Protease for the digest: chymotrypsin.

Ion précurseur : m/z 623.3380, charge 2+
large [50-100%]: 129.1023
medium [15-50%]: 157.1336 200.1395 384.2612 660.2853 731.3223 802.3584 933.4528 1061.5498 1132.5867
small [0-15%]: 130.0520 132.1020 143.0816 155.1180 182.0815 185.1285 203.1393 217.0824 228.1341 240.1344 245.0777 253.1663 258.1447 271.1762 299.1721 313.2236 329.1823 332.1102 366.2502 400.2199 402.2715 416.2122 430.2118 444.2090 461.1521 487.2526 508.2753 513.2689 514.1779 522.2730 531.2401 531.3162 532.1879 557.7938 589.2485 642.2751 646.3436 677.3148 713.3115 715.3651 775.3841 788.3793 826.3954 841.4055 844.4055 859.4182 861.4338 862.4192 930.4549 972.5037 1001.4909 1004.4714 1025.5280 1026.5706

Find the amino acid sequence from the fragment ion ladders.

Precursor: m/z 623.3380; charge: 2+; neutral mass: 1244.661 Da.

y series, C-terminal end first, starting from the mass of water plus a proton (19.018):
y1 132.1020: +113.0842 = L/I
y2 203.1393: +71.0373 = A
y4 402.2715: +199.1322 = possibly A + K (order not shown)
y5 531.3162: +129.0447 = E
y6 646.3436: +115.0274 = D
y7 775.3841: +129.0405 = E
y8 862.4192: +87.0351 = S
y9 933.4528: +71.0336 = A
y10 1061.5498: +128.0970 = K
y11 1132.5867: +71.0369 = A
Taking the last y ion from MH+ leaves 113.08 = L/I

b ladder, read from the N-terminal end, beginning with a proton (1.007):
b2 185.1285: +184.1212 = possibly A + L/I (order not shown)
b3 313.2236: +128.0951 = K
b4 384.2612: +71.0376 = A
b ion 715.3651: +331.1039 = a gap, not read here
b ion 844.4055: +129.0404 = E
b ion 972.5037: +128.0982 = K
MH+ - H2O - last b ion: 255.15 = possibly R + V (order not shown)

From b 972.5037, y 203.1393 and the neutral mass: 71.03 = A

The matched sequence, IAKASEDEKAAL, has a theoretical mass of 1244.661 Da. Telling L from I takes more than these masses.

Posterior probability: 99%
Matched peaks: 132.1020 is y1, 203.1393 is y2, 402.2715 is y4, 531.3162 is y5, 646.3436 is y6, 775.3841 is y7, 862.4192 is y8, 933.4528 is y9, 1061.5498 is y10, 1132.5867 is y11, 185.1285 is b2, 313.2236 is b3, 384.2612 is b4, 715.3651 is b7, 844.4055 is b8, 972.5037 is b9, 522.2730 is b10²⁺, 557.7938 is b11²⁺, 366.2502 is b4-H2O, 826.3954 is b8-H2O, 1025.5280 is b10-H2O, 513.2689 is b10-H2O²⁺, 157.1336 is a2, 271.1762 is int AKA, 329.1823 is int EKA, 332.1102 is int SED, 400.2199 is int EKAA, 416.2122 is int KASE, 444.2090 is int DEKA, 461.1521 is int SEDE